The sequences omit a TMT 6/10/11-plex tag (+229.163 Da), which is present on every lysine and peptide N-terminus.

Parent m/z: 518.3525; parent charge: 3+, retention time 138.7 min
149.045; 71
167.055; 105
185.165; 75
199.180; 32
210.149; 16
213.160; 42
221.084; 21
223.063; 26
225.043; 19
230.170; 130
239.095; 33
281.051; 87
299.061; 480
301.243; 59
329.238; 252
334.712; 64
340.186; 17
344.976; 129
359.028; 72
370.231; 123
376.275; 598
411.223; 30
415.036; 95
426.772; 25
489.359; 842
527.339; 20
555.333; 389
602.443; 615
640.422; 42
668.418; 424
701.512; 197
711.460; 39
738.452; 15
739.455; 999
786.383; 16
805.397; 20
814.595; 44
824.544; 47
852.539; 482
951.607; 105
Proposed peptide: VPEIALVIIK
Certainty: very strong
PTMs: only the fixed ones
Calculated monoisotopic mass: 1552.0369 Da
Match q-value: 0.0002
Protein: 5'-3' exoribonuclease 1 (pcm, Q9XZU2)
Protein's organism: Drosophila melanogaster
Measured neutral mass: 1552.036 Da
What each peak is:
149.045; 71 (?)
167.055; 105 (?)
185.165; 75 (int LV-CO)
199.180; 32 (?)
210.149; 16 (?)
213.160; 42 (int LV)
221.084; 21 (?)
223.063; 26 (?)
225.043; 19 (?)
230.170; 130 (tag ion)
239.095; 33 (?)
281.051; 87 (?)
299.061; 480 (?)
301.243; 59 (a1)
329.238; 252 (b1)
334.712; 64 (?)
340.186; 17 (int PEI)
344.976; 129 (?)
359.028; 72 (?)
370.231; 123 (?)
376.275; 598 (y1)
411.223; 30 (int PEIA)
415.036; 95 (?)
426.772; 25 (?)
489.359; 842 (y2)
527.339; 20 (a3)
555.333; 389 (b3)
602.443; 615 (y3)
640.422; 42 (a4)
668.418; 424 (b4)
701.512; 197 (y4)
711.460; 39 (a5)
738.452; 15 (?)
739.455; 999 (b5)
786.383; 16 (?)
805.397; 20 (?)
814.595; 44 (y5)
824.544; 47 (a6)
852.539; 482 (b6)
951.607; 105 (b7)

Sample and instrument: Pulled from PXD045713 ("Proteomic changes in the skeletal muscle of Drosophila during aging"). Species: Drosophila melanogaster. Sample details: run type: fraction series; strain: w1118; material: thorax (skeletal muscle), male; mixed conditions: age 1 week and 8 weeks; fraction: 12. The digest was prepared with trypsin. The peptide ions were fragmented by HCD; the mass spectrometer was Orbitrap Fusion.